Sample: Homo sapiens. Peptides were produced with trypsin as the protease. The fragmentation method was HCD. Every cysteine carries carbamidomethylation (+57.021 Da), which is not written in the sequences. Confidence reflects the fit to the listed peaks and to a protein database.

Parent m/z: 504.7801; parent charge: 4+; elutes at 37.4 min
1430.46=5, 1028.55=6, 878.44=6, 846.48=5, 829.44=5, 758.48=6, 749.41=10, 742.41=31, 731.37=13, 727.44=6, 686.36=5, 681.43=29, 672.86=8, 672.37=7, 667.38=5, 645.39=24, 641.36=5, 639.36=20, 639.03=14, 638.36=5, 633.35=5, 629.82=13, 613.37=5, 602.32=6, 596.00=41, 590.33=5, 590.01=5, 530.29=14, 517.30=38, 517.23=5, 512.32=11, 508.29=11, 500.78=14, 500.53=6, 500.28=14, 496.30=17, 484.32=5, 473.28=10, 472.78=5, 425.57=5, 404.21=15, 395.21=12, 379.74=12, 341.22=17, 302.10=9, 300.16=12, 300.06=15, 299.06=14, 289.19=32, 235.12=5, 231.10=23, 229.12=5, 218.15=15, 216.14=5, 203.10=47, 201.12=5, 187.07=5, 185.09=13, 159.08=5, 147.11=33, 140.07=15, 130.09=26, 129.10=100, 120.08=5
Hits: {"TELRLESKDGEIKLDAAK": "high"}
Calculated monoisotopic mass: 2015.0899 Da | Precursor mass error: +0.7 ppm | Share of listed intensity explained: 68% | Precursor neutral mass: 2015.091 Da | Order taken from the database: L3-R4, G10-E11
Annotated peaks: 129.10 -> y1-H2O, 130.09 -> y1-NH3, 147.11 -> y1, 159.08 -> internal-GE-CO, 187.07 -> internal-GE, 201.12 -> y2-NH3, 203.10 -> a2, 216.14 -> internal-SK, 218.15 -> y2, 229.12 -> internal-LD, 231.10 -> b2, 289.19 -> y3, 300.16 -> internal-GEI, 302.10 -> internal-DGE, 379.74 -> y7 2+, 404.21 -> y4, 425.57 -> y12 3+, 472.78 -> y9 2+, 500.28 -> b4, 500.53 -> precursor-NH3 4+, 512.32 -> internal-ELRL, 517.30 -> y5, 530.29 -> y10 2+, 596.00 -> y16 3+, 613.37 -> b5, 629.82 -> b11 2+, 639.03 -> y17 3+, 639.36 -> y17 3+ 13C, 645.39 -> y6, 686.36 -> b12 2+, 742.41 -> b6, 758.48 -> y7, 829.44 -> b7